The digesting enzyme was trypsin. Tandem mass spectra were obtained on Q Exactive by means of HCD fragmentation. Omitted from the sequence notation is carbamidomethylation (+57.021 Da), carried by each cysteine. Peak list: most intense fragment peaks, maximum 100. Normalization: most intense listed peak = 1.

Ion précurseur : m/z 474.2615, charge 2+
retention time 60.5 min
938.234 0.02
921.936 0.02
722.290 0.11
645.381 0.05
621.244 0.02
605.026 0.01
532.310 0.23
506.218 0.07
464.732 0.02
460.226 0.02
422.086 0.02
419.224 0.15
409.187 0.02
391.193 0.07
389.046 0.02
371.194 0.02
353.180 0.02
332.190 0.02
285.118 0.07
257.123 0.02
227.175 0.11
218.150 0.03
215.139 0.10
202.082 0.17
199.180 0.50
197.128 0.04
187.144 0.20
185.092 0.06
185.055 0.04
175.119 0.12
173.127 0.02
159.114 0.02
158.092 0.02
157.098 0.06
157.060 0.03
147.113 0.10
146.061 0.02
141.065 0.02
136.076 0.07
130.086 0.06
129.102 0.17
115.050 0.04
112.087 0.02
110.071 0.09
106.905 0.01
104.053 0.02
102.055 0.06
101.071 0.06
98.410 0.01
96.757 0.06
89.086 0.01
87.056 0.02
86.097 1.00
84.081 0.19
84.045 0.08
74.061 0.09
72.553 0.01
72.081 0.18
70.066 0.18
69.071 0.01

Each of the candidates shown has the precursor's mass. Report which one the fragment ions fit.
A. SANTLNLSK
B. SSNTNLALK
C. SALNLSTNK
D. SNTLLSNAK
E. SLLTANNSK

D, that is, SNTLLSNAK.

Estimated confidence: almost certain
Marked peaks: imm(L/I) at 86.10, y5 at 532.31, imm(K-NH3) at 84.08, y1-H2O at 129.10, b2 at 202.08, y4 at 419.22, y1 at 147.11, imm(T) at 74.06, b3-H2O at 285.12, y1-NH3 at 130.09, b2-NH3 at 185.06, y2 at 218.15, imm(N) at 87.06, y3 at 332.19
Likely co-fragmented peptide: LITDDTDR (2+, m/z 474.73): y1 at 175.12, b2 at 227.18, y3 at 391.19, y4 at 506.22, y5 at 621.24, y6 at 722.29